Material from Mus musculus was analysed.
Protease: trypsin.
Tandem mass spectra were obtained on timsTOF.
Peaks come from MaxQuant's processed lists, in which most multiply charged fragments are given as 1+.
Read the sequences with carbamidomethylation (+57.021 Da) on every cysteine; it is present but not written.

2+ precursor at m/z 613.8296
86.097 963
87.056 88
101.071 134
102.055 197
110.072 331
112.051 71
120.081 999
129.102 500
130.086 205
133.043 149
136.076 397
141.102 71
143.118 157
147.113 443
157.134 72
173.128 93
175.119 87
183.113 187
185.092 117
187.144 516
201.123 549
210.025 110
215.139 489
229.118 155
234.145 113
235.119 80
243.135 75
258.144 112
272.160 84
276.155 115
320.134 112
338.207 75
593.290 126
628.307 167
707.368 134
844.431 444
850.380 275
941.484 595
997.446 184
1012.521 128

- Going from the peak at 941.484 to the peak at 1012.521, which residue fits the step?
  The spacing of 71.037 matches alanine (A), whose residue mass is 71.037.

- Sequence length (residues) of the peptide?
  11 residues in total.

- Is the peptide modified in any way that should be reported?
  No modification to report.

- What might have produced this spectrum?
  TLAPHDFANIK (0.99)

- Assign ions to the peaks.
  86.097 immonium L/I; 87.056 immonium N; 110.072 immonium H; 120.081 immonium F; 129.102 y1-H2O; 130.086 y1-NH3; 147.113 y1; 187.144 a2; 215.139 b2; 235.119 int PH; 707.368 y6; 844.431 y7; 941.484 y8; 1012.521 y9

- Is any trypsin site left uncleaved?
  None.

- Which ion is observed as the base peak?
  Identity of m/z 120.081: immonium F - the immonium ion of phenylalanine.